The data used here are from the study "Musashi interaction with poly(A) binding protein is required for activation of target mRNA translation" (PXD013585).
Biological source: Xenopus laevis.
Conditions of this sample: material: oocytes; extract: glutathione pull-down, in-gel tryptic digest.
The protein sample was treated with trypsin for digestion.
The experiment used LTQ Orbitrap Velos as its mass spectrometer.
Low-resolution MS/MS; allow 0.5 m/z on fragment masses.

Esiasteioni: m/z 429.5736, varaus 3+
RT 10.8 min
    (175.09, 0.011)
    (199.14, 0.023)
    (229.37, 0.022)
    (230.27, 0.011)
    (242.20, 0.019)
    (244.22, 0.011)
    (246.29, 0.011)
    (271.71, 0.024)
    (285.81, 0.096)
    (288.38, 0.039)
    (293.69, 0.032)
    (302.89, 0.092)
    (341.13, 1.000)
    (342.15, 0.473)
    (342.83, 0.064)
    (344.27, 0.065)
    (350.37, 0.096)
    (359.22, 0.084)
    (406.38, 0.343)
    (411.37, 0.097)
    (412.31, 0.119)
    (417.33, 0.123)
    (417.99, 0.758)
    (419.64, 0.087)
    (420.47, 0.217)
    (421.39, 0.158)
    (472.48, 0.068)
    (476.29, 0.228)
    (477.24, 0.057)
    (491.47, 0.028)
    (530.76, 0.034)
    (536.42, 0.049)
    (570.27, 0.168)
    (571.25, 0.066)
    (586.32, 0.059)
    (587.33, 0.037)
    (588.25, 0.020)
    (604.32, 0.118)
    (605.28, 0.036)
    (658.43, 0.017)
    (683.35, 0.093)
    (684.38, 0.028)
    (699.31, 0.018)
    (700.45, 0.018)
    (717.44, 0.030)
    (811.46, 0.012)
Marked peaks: 570.27 = y4, 285.81 = y4²⁺, 683.35 = y5, 472.48 = y7²⁺, 344.27 = b3, 604.32 = b5, 302.89 = b5²⁺, 717.44 = b6, 359.22 = b6²⁺, 586.32 = b5-H2O, 293.69 = b5-H2O²⁺, 350.37 = b6-H2O²⁺, 571.25 = y4 13C, 605.28 = b5 13C, 684.38 = y5 13C
Ranked matches:
* LDDLFLIFYK (95%)
Modified residues: none
Error: +2.4 ppm
Intensity explained: 22%
Protein match: Serine/threonine-protein phosphatase with EF-hands (XELAEV_18005849mg, A0A974DYS2)
Taxon: Xenopus laevis
Neutral mass: 1285.699 Da
Order not fixed by the main ion series: L1-D3, L4-F5, I7-K10